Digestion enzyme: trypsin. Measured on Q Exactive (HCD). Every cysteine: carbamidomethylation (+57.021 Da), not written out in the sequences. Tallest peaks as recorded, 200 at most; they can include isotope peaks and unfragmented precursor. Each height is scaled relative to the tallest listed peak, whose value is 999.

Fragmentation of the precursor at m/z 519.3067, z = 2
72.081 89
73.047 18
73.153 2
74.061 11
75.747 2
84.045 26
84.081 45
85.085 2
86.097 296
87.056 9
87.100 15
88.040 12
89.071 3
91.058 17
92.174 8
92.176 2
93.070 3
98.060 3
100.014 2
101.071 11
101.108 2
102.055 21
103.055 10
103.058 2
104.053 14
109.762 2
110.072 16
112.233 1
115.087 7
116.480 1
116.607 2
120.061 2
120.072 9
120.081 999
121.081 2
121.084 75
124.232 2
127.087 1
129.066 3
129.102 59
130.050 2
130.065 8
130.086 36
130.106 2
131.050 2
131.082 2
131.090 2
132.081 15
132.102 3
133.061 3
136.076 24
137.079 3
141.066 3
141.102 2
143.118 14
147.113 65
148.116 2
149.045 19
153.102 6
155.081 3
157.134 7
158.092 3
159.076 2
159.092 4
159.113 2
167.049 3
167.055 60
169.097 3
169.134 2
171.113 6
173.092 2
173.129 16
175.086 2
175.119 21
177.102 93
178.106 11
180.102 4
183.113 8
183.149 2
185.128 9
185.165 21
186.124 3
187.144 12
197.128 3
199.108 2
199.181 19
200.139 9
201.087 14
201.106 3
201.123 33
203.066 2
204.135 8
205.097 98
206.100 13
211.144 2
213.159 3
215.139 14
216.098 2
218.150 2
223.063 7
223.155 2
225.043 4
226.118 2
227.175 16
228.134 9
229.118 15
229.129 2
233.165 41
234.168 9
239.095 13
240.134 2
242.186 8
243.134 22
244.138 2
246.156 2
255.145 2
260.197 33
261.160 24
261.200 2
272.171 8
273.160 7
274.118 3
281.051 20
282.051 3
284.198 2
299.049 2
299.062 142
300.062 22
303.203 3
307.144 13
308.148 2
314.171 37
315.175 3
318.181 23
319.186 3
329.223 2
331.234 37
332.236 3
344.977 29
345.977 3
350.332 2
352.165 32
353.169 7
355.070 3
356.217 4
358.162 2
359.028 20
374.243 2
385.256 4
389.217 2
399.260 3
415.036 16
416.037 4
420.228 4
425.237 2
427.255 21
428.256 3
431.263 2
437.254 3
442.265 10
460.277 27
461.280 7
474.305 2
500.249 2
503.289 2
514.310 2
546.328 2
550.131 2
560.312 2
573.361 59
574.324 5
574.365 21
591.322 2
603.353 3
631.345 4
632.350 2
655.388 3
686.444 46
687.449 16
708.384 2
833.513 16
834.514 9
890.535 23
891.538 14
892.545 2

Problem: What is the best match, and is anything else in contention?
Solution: {"FGFLLEALK": "99%"}

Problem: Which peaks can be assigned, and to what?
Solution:
- 84.05: E-H2O immonium
- 84.08: K-NH3 immonium
- 85.09: K-NH3 immonium M+1
- 86.10: L/I immonium
- 87.10: L/I immonium M+1
- 101.11: K immonium
- 102.06: E immonium
- 103.06: E immonium M+1
- 120.08: F immonium
- 121.08: F immonium M+1
- 129.10: y1-H2O
- 130.09: y1-NH3
- 147.11: y1
- 148.12: y1 M+1
- 157.13: int AL-CO
- 173.09: int EA-CO
- 177.10: a2
- 178.11: a2 M+1
- 185.13: int AL
- 199.18: int LL-CO
- 201.09: int EA
- 205.10: b2
- 206.10: b2 M+1
- 215.14: int LE-CO
- 227.18: int LL
- 233.17: int FL-CO
- 234.17: int FL-CO M+1
- 242.19: y2-H2O
- 243.13: int LE
- 244.14: int LE M+1
- 260.20: y2
- 261.16: int FL
- 261.20: y2 M+1
- 314.17: int LEA
- 315.18: int LEA M+1
- 318.18: int GFL
- 319.19: int GFL M+1
- 331.23: y3
- 332.24: y3 M+1
- 352.17: b3
- 353.17: b3 M+1
- 356.22: int LLE
- 374.24: int FLL
- 427.26: int LLEA
- 428.26: int LLEA M+1
- 431.26: int GFLL
- 437.25: y8-NH3++
- 442.27: y4-H2O
- 460.28: y4
- 461.28: y4 M+1
- 503.29: int FLLE
- 573.36: y5
- 574.37: y5 M+1
- 686.44: y6
- 687.45: y6 M+1
- 833.51: y7
- 834.51: y7 M+1
- 890.54: y8
- 891.54: y8 M+1
- 892.55: y8 M+2

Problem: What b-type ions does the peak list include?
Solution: b2 and b3.